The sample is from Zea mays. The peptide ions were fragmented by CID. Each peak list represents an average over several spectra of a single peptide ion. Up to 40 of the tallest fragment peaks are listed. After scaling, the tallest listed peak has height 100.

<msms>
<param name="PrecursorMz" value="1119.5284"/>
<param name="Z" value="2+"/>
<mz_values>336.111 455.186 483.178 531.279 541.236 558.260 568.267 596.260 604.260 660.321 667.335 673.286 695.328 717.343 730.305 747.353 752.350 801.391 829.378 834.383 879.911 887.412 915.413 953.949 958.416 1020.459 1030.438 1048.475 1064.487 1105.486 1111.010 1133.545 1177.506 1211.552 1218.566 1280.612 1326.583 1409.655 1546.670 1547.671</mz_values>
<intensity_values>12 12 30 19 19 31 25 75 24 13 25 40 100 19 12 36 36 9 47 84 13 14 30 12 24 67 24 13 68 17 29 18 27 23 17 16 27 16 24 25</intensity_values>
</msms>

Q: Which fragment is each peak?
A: y(4) (531.279), y(5) +E (660.321), y(6) +S (747.353), y(7) +S (834.383), y(8) +W (1020.459), y(9) +L (1133.545), y(10) +F (1280.612), y(11) +E (1409.655), y(18)^2+ (1048.475), b(6) (558.260), b(7) +D (673.286), b(8) +G (730.305), b(9) +V (829.378), b(10) +E (958.416), b(11) +F (1105.486), b(12) +L (1218.566), b(6)-NH3 (541.236), a(9) (801.391), p-NH3^2+ (1111.010)

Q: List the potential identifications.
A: AAGMNLDGVEFLWSSEEINR [99%]

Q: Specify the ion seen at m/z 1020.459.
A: mz=1020.459; ion=y(8); description=the last 8 residues (WSSEEINR), charge 1+